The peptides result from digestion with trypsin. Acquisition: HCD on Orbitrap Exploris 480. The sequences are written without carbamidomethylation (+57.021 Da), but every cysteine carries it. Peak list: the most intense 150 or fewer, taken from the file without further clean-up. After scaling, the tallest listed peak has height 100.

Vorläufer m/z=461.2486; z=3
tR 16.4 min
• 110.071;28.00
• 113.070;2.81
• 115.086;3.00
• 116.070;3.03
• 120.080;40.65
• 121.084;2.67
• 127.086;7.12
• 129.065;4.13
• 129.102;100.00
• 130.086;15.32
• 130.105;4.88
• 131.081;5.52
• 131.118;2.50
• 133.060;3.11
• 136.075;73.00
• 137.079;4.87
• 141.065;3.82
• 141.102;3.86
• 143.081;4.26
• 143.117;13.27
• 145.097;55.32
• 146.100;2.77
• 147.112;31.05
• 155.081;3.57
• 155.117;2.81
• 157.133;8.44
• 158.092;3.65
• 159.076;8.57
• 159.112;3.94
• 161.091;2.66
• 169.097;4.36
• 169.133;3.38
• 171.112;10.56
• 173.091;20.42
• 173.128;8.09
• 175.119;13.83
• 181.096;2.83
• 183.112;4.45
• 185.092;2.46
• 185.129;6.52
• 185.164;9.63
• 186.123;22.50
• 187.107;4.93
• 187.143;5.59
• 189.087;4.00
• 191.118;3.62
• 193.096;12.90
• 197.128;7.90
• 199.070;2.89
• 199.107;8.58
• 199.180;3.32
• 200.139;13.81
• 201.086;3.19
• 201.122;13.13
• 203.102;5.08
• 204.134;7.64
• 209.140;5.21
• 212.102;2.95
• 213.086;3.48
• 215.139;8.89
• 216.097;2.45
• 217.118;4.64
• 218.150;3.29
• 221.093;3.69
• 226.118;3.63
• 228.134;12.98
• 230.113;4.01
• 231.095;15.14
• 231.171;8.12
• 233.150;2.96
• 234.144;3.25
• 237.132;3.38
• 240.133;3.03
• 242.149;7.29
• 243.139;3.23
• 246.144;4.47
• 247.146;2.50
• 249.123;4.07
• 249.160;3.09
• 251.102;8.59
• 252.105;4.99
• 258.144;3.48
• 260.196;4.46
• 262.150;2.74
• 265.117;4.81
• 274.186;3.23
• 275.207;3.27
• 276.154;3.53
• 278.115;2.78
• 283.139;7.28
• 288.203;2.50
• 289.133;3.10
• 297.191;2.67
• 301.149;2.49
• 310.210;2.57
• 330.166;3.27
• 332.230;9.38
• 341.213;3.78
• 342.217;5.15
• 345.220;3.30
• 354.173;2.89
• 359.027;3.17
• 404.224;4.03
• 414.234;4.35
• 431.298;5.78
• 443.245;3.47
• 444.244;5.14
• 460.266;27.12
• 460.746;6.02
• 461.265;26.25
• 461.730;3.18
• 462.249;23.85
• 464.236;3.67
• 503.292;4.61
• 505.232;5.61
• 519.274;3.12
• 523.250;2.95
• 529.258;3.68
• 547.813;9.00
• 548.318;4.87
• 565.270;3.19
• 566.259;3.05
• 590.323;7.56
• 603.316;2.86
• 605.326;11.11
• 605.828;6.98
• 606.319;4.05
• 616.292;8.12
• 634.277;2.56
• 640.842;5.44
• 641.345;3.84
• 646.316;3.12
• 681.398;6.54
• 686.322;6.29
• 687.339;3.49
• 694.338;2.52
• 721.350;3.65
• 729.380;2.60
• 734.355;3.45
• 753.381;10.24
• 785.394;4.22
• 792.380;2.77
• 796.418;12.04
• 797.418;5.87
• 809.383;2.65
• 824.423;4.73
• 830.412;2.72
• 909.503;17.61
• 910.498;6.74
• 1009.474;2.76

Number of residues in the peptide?
A total of 13 residues.

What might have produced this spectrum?
TADGKLDSYVGKK
Match probability: 99%
Other contenders: none in contention

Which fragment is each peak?
147.112 y1, 275.207 y2, 332.230 y3, 431.298 y4, 681.398 y6, 796.418 y7, 909.503 y8, 547.813 y10 2+, 605.326 y11 2+, 640.842 y12 2+, 173.091 b2, 129.102 y1-H2O, 130.086 y1-NH3, 155.081 b2-H2O, 145.097 a2, 301.149 int. DGK, 414.234 int. DGKL, 444.244 int. KLDS, 136.075 Y immonium, 130.105 y1-H2O M+1, 137.079 Y immonium M+1, 146.100 a2 M+1, 548.318 y10 2+ M+1, 605.828 y11 2+ M+1, 641.345 y12 2+ M+1, 797.418 y7 M+1

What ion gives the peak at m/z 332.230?
m/z 332.230 is labelled y3, which refers to the last 3 residues (GKK), charge 1+.

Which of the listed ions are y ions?
y1, y2, y3, y4, y6, y7, y8, y10, y11 and y12.